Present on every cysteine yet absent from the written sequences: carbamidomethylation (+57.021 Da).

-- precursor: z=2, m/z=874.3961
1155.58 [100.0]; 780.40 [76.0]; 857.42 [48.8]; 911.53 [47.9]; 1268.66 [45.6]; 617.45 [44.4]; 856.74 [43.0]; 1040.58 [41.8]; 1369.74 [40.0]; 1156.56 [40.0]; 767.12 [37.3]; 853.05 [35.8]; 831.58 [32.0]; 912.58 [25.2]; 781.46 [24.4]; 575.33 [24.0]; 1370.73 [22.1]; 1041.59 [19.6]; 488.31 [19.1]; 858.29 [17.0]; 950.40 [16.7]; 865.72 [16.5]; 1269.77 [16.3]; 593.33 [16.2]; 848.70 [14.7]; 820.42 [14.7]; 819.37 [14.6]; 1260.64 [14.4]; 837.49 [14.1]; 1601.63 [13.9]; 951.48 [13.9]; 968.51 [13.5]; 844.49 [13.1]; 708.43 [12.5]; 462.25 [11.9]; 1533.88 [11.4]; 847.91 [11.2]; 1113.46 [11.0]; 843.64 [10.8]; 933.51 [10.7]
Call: TNYTLDEMYENNIK
P(correct): 99%
Elemental formula: C75H114N18O28S
Mass error: +0.3 ppm
Backbone bonds with an ion: 10 of 13
Source protein: Uncharacterized protein YceH (yceH, O34833)
Organism: Bacillus subtilis
Residues the ladder does not order: T1-N2, N11-I13
Fragment annotation: y9 (1155.58); y6 (780.40); y7 (911.53); y10 (1268.66); y5 (617.45); y8 (1040.58); y11 (1369.74); y9+i (1156.56); y12^2 (767.12); y7+i (912.58); y6+i (781.46); b5-H2O (575.33); y11+i (1370.73); y8+i (1041.59); y4 (488.31); b8-H2O (950.40); parent-H2O^2 (865.72); y10+i (1269.77); b5 (593.33); b7-NH3 (820.42); b7-H2O (819.37); b10 (1260.64); b7 (837.49); b13 (1601.63); b8 (968.51); b6 (708.43); b4-H2O (462.25); b9-H2O (1113.46)

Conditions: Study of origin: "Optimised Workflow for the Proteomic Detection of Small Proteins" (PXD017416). Biological source: Bacillus subtilis subsp. subtilis str. 168. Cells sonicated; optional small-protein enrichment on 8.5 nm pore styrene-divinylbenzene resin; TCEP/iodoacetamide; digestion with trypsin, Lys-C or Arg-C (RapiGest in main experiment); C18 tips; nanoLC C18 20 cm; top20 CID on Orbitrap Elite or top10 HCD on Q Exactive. Sample conditions: strain: 168 trp+; material: cells; extract: Lys-C digest; method: LTQ Orbitrap Elite, CID. Protein digestion was performed with trypsin. The fragments were produced by CID. The fragment scans are low resolution (about ±0.5 m/z).